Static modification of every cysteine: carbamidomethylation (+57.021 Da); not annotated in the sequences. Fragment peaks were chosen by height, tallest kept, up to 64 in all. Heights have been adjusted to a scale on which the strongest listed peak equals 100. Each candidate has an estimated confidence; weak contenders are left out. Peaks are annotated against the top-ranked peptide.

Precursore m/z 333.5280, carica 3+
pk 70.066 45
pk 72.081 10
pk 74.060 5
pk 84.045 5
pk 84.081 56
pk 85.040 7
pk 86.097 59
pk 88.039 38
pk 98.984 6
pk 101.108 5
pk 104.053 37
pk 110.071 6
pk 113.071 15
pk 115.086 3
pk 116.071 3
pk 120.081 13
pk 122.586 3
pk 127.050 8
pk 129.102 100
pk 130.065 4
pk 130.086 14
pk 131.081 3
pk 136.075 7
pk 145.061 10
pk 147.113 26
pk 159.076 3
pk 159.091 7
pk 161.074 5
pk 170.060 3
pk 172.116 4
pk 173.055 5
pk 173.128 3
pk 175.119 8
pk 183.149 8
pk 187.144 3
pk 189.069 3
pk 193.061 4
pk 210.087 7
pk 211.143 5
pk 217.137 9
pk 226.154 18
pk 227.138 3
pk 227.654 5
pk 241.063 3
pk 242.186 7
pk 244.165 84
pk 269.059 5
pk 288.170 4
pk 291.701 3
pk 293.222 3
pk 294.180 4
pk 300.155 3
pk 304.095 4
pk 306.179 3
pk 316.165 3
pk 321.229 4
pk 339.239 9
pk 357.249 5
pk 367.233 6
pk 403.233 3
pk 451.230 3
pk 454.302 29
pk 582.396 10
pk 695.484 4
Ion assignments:
147.113  y1 +K
74.060  y1^2
244.165  y2 +P
122.586  y2^2
357.249  y3 +L
454.302  y4 +P
227.654  y4^2
582.396  y5 +K
291.701  y5^2
695.484  y6 +I
173.055  b2 +DG
304.095  b3 +M
129.102  y1-H2O
130.086  y1-NH3
226.154  y2-H2O
227.138  y2-NH3
339.239  y3-H2O
88.039  a1
145.061  a2
161.074  int. GM-CO
183.149  int. PL-CO
189.069  int. GM
211.143  int. PL
242.186  int. IK
70.066  Imm-P
84.081  Imm-K-NH3
86.097  Imm-L/I
101.108  Imm-K
104.053  Imm-M
Potential peptides:
1. DGMIKPLPK | 99%
Modifications: none; Chemical formula: C45H79N11O12S; Intensity explained: 76%; Neutral mass: 997.562 Da; Order not fixed by the main ion series: D1-G2

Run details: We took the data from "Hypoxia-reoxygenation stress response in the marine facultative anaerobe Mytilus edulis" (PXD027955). The sample was sourced from Mytilus edulis. The peptides result from digestion with trypsin. Spectrometer: Q Exactive.